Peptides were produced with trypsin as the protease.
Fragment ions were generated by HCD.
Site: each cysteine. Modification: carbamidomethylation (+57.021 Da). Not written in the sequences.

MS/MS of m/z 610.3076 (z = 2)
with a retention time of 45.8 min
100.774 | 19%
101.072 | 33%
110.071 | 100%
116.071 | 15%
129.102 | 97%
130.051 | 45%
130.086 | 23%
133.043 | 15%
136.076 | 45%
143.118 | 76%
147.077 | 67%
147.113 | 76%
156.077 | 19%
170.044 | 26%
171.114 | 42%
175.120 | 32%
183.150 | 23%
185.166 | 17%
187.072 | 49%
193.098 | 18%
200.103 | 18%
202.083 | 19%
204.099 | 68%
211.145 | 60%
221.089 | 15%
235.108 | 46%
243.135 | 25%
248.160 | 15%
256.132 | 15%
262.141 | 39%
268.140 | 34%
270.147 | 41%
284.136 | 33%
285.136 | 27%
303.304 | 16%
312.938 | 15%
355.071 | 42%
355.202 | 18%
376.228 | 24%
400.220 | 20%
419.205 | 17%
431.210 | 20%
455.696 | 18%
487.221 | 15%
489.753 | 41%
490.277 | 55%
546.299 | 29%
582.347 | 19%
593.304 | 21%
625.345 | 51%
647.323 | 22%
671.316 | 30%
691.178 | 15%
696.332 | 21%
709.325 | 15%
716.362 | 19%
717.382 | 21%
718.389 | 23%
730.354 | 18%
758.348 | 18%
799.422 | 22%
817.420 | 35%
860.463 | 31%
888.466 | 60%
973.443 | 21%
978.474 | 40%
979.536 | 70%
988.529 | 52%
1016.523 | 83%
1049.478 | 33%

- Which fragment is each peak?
  101.072 [immonium Q], 130.051 [y1-NH3], 136.076 [immonium Y], 147.077 [y1], 187.072 [y2-NH3], 193.098 [a2], 204.099 [y2], 221.089 [b2], 487.221 [y5-NH3], 490.277 [b4], 716.362 [b6], 799.422 [b7-H2O], 817.420 [b7], 860.463 [a8], 888.466 [b8], 988.529 [a9], 1016.523 [b9]

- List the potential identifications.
  * GYLRPETAQGQ (0.99)

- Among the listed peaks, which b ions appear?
  b2, b4, b6, b7, b8 and b9.

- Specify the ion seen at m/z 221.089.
  At m/z 221.089: b2, corresponding to the first 2 residues (GY), charge 1+.

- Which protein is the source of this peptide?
  glycine--tRNA ligase (GRS1, Q5A2A5, Candida albicans), residues 214 to 224.